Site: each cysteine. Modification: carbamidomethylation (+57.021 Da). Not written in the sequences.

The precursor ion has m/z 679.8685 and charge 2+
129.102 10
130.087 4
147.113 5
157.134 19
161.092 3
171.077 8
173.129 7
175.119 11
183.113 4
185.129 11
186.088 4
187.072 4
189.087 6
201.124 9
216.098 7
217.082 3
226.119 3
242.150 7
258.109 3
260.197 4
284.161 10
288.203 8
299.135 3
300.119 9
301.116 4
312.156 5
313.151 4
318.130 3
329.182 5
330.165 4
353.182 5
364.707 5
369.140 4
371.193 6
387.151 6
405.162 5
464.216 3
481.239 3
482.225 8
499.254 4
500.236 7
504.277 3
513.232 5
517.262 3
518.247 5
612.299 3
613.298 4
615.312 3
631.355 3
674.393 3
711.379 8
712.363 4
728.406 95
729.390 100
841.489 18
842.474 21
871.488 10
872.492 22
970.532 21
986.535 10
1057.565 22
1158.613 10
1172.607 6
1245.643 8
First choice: LSTSQIPQSQ[Deamidated]IR
Certainty: 90%
Next best: LSTSQ[Deamidated]IPQSQIR (10%)
Theoretical neutral mass: 1357.7201 Da
Precursor error: +1.7 ppm
Protein: Carnitine O-palmitoyltransferase 1, muscle isoform (CPT1B, Q92523)
Species: Homo sapiens
Residues whose order the peaks leave open: P7-Q8, S9-Q10
Ion assignments, assuming the first: 729.390 is y6, 1057.565 is y9, 970.532 is y8, 842.474 is y7, 175.119 is y1, 1158.613 is y10, 284.161 is b3-H2O, 201.124 is b2, 711.379 is y6-H2O, 171.077 is internal ST-H2O, 1245.643 is y11, 288.203 is y2, 242.150 is internal QI, 500.236 is b5-NH3, 173.129 is a2, 216.098 is internal SQ, 189.087 is internal ST, 371.193 is b4-H2O, 312.156 is internal SQ[Deamidated]I-H2O, 329.182 is internal SQI, 330.165 is internal SQ[Deamidated]I, 313.151 is internal PQS, 499.254 is b5-H2O, 712.363 is y6-NH3, 183.113 is b2-H2O, 504.277 is y4, 217.082 is internal SQ[Deamidated], 161.092 is internal ST-CO, 517.262 is b5, 615.312 is y5-NH3, 226.119 is internal PQ

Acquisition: Taxonomy: Homo sapiens. Sample details: clinical group: histologically normal; time: fetal; material: heart; extract: basic reversed-phase peptide fractionation; method: basic reversed-phase fractionation, LTQ Orbitrap Elite; fraction: 21. Proteolysis: trypsin. Fragmentation was carried out by HCD.